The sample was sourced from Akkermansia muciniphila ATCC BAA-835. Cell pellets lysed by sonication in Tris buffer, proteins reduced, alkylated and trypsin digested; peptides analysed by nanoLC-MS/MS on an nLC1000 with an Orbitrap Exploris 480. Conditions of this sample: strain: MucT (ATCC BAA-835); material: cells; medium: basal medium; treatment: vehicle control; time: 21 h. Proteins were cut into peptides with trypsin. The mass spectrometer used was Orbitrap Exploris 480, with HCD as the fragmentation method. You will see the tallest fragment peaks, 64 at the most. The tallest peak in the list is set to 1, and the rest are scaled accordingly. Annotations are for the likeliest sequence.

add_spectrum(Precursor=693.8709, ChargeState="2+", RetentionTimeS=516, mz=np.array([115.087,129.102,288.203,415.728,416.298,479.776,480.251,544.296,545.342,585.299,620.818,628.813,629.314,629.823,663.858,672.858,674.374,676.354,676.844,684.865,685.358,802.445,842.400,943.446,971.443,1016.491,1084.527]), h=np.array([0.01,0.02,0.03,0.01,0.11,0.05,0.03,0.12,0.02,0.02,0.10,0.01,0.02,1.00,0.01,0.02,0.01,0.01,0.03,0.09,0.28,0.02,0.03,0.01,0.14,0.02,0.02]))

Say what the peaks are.
129.10 = y1-18, 416.30 = y3, 479.78 = y7^2, 544.30 = y8^2, 545.34 = y4, 585.30 = b5, 620.82 = b10^2, 628.81 = y10-17^2, 629.31 = y10-17^2 13C, 684.87 = precursor-18^2, 685.36 = precursor-17^2, 802.45 = y6, 842.40 = b7, 943.45 = a8, 971.44 = b8, 1084.53 = b9

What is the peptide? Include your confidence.
LGEERQEELRK
Confidence in the match: high